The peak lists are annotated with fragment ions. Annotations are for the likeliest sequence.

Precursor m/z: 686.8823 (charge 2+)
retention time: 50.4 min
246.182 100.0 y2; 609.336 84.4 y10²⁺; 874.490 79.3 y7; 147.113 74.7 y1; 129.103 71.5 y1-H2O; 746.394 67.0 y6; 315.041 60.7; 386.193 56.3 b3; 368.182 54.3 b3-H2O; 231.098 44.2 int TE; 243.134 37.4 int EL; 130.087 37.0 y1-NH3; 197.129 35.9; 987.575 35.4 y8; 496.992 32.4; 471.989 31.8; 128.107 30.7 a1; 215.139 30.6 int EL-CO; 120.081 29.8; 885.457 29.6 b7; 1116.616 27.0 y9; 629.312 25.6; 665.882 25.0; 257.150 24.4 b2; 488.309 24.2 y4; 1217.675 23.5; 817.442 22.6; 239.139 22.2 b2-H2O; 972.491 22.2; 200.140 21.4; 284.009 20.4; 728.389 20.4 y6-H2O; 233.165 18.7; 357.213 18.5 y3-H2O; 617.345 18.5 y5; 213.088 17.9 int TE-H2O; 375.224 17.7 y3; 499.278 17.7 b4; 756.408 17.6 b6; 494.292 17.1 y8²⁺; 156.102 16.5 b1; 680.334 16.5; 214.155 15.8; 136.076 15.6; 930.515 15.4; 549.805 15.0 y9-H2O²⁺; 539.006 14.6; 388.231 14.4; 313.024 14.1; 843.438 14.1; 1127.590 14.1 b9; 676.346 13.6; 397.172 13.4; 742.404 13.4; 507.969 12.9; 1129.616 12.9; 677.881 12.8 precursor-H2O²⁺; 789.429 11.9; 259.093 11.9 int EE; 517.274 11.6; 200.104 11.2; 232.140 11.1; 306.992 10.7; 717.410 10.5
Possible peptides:
1. [Acetyl]-ITELKEEIEVK, probability 0.99
Elemental formula: C61H105N13O22
Calculated monoisotopic mass: 1371.7497 Da
From protein: Prefoldin subunit 4 (PFDN4, Q9NQP4)
Location: 33-43
Neutral mass: 1371.750 Da

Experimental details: Taxon: Homo sapiens. Proteins were digested with trypsin. Ions fragmented via HCD.